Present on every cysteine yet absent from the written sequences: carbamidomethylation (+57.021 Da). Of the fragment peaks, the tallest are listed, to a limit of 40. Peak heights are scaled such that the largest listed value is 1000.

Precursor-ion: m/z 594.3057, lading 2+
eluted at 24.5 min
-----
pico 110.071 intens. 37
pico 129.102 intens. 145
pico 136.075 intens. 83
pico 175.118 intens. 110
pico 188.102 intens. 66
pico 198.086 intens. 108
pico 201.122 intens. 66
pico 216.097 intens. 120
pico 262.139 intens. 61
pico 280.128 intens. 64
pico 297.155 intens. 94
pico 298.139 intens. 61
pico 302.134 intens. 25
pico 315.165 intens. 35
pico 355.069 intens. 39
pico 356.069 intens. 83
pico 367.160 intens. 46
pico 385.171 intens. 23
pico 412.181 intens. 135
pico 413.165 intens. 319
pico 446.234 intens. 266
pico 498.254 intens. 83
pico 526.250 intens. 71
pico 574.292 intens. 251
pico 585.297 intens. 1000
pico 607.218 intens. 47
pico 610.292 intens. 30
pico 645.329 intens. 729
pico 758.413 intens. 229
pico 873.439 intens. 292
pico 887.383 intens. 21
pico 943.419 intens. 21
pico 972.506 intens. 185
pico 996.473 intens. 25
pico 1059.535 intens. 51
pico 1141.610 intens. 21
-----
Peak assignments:
* 175.12 = y1 +R
* 446.23 = y4 +GVD
* 574.29 = y5 +Q
* 645.33 = y6 +A
* 758.41 = y7 +I
* 873.44 = y8 +D
* 972.51 = y9 +V
* 1059.54 = y10 +S
* 216.10 = b2 +QS
* 315.17 = b3 +V
* 198.09 = b2-H2O
* 297.16 = b3-H2O
* 298.14 = b3-NH3
* 412.18 = b4-H2O
* 413.17 = b4-NH3
* 526.25 = b5-NH3
* 188.10 = a2
* 585.30 = prec-H2O^2+
* 302.13 = internal-SVD
Call: QSVDIAQGVDR (0.99)
Formula: C48H82N16O19
Monoisotopic mass: 1186.5942 Da
Mass error: +2.2 ppm
Cleavages seen: 8 of 10
Measured neutral mass: 1186.597 Da
Order not shown by the fragments: G8-D10

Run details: Digested with trypsin. Mass spectrometer Orbitrap Fusion Lumos, fragmentation HCD.